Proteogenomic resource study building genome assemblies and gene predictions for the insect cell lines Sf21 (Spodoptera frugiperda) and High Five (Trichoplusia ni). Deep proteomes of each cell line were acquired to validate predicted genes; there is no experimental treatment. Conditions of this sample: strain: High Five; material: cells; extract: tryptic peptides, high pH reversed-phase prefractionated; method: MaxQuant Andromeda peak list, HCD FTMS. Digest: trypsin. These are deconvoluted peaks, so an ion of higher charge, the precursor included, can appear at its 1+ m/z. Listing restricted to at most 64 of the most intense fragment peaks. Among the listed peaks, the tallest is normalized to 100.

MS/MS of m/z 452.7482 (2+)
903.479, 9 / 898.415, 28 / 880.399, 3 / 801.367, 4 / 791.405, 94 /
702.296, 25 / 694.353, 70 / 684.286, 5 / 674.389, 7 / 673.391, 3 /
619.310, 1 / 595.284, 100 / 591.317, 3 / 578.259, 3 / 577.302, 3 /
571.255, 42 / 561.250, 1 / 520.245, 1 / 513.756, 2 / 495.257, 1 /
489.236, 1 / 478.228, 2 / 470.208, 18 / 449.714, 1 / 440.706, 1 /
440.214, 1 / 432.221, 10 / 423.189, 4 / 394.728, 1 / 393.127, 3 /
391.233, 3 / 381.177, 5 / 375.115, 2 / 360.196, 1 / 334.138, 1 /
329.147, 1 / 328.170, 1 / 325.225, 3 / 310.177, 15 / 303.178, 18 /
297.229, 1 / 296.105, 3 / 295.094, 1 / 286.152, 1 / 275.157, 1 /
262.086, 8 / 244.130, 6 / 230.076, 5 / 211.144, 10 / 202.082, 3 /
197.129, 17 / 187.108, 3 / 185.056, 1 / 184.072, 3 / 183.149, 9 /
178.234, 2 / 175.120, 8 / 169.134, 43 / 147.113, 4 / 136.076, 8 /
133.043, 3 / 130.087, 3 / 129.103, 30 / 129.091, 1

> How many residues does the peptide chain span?
7 residues in total.

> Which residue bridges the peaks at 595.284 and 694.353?
The step is 99.069; valine (V) has residue mass 99.068 and matches it.

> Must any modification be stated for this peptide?
No, none.

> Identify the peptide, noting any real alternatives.
LPVYEQR
Estimated confidence: very strong

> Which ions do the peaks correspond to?
136.076: immonium Y
169.134: internal PV-CO
175.120: y1
183.149: a2
197.129: internal PV
211.144: b2
286.152: y2-NH3
303.178: y2
432.221: y3
489.236: internal PVYE
578.259: y4-NH3
595.284: y4
694.353: y5
791.405: y6